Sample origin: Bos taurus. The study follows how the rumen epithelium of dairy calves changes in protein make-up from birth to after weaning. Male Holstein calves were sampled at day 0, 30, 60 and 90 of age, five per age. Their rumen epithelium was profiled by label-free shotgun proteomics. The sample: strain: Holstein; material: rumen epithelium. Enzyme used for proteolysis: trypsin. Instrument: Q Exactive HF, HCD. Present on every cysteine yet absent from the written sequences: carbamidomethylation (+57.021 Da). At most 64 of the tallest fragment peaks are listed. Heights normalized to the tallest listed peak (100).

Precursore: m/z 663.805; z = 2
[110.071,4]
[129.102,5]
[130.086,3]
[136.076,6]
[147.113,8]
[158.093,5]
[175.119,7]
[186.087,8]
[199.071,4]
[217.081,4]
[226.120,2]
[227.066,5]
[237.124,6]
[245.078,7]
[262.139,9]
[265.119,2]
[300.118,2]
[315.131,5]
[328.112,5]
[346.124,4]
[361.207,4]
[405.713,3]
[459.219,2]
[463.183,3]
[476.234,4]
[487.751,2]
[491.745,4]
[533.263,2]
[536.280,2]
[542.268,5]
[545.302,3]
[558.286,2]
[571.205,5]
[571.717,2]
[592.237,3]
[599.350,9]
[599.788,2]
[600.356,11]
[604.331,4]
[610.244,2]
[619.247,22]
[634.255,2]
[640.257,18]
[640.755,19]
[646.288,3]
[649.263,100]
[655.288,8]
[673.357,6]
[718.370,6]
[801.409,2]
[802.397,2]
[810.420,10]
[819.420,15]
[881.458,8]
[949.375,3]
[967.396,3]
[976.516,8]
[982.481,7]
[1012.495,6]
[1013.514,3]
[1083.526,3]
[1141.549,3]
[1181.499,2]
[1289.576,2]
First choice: NAEMAHQLQER, 0.90
Explained intensity: 15% | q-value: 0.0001 | From protein: Mitochondrial inner membrane protein OXA1L (OXA1L, Q3SYV3) | Location: 371-381 | Organism: Bos taurus | Measured neutral mass: 1325.595 Da
Fragment assignments:
110.071	immonium H
158.093	a(2)
175.119	y(1)
186.087	b(2)
315.131	b(3)
405.713	y(6)++
545.302	y(4)
673.357	y(5)
810.420	y(6)
881.458	y(7)
1012.495	y(8)
1141.549	y(9)